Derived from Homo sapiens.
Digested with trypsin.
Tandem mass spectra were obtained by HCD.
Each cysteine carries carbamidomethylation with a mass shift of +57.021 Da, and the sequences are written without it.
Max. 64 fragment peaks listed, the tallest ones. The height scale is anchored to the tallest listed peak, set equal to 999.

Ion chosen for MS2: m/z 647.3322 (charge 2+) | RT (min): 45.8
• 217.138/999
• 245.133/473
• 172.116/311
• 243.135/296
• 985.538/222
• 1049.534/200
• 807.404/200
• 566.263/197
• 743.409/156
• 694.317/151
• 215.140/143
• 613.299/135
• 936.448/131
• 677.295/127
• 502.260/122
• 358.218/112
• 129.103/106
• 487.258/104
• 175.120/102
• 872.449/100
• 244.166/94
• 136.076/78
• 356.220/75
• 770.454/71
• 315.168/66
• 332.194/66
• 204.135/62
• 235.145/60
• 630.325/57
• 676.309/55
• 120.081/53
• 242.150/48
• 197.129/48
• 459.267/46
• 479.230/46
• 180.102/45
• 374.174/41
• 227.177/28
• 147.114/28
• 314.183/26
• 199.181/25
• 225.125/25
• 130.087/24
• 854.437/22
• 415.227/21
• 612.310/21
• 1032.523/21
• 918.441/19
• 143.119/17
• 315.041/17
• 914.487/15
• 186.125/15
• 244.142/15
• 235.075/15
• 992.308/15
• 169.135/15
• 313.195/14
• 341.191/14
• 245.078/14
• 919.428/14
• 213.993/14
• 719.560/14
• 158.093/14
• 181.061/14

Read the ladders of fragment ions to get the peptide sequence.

A precursor at m/z 647.3322 with charge 2+ means a neutral mass of 1292.650 Da.

y-ion ladder, read starting at the C-terminus, from H2O plus a proton (19.018):
y1 147.114: +128.096 = K
y2 204.135: +57.021 = G
y3 332.194: +128.059 = Q
y4 479.230: +147.036 = M(+15.99)
y5 566.263: +87.033 = S
y6 694.317: +128.054 = Q
y7 807.404: +113.087 = L/I
y8 936.448: +129.044 = E
y9 1049.534: +113.086 = L/I
Step from the last y ion to MH+: 244.12 = a gap, perhaps F + P, or L/I + M

b series (read from the N-terminus; start 1.007, a proton):
b2 245.133: +244.126 = a gap, perhaps F + P, or L/I + M
b3 358.218: +113.085 = L/I
b4 487.258: +129.040 = E

From these steps alone: {244.126}LELQSM[+15.9949]QGK. Mass does not tell L from I, so L stands for either.

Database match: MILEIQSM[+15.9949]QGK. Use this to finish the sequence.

MI accounts for the 244.126 gap (calc. 244.125).
The whole peptide comes to 1292.647 Da, against 1292.650 measured.

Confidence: 0.99
Interpreted peaks: y1-H2O 129.103 | y1-NH3 130.087 | y1 147.114 | y2-H2O 186.125 | internal-IL-CO 199.181 | y2 204.135 | internal-LE-CO 215.140 | a2 217.138 | internal-LE-H2O 225.125 | internal-IL 227.177 | internal-SM[+15.9949] 235.075 | internal-IQ 242.150 | internal-LE 243.135 | b2 245.133 | y3-H2O 314.183 | y3-NH3 315.168 | y3 332.194 | internal-ILE 356.220 | b3 358.218 | a4 459.267 | y4 479.230 | b4 487.258 | y5-CH4SO 502.260 | y5 566.263 | y6-CH4SO 630.325 | y6-H2O 676.309 | y6-NH3 677.295 | y6 694.317 | y7-CH4SO 743.409 | y7 807.404 | y8-CH4SO 872.449 | y8-H2O 918.441 | y8-NH3 919.428 | y8 936.448 | y9-CH4SO 985.538 | y9 1049.534